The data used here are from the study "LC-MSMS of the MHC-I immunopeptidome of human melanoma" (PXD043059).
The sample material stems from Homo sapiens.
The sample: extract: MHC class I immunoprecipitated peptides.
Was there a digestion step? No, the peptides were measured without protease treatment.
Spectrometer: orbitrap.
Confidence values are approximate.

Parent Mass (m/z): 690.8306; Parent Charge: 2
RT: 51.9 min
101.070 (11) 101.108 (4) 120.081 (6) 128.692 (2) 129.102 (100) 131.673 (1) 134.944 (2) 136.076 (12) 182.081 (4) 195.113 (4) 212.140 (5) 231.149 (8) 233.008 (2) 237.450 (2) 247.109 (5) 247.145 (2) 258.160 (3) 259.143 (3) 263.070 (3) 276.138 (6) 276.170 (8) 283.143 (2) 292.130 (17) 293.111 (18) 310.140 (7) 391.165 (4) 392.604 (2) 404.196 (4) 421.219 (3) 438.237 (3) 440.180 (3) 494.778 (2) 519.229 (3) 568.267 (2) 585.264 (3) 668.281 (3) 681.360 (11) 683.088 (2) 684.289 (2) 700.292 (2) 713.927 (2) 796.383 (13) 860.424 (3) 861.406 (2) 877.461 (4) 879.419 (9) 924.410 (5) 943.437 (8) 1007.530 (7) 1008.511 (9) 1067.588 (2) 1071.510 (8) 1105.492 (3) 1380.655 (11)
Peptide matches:
1. KFYEIDM[Oxidation]KQY (99%)
PTMs: oxidation on M7; Elemental formula: C64H93N13O19S; Theoretical neutral mass: 1379.6431 Da; Share of listed intensity explained: 50%; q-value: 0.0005; Protein: Citron Rho-interacting kinase (CIT, O14578); Species: Homo sapiens; Neutral mass: 1379.647 Da; Order taken from the database: K1-F2, Y3-E4
Identified fragments:
- y1, 182.081
- y2, 310.140
- y3, 438.237
- y4, 585.264
- y5, 700.292
- y8, 1105.492
- b2, 276.170
- b4, 568.267
- b5, 681.360
- b6, 796.383
- b7, 943.437
- b8, 1071.510
- y2-H2O, 292.130
- y2-NH3, 293.111
- y7-H2O, 924.410
- b2-H2O, 258.160
- b2-NH3, 259.143
- b3-H2O, 421.219
- b7-CH4SO, 879.419
- a1, 101.108
- prec, 1380.655
- int(DM[Oxidation]K), 391.165
- int(M[Oxidation]KQ), 404.196
- int(FYE), 440.180
- imm(Q), 101.070
- imm(F), 120.081
- imm(Y), 136.076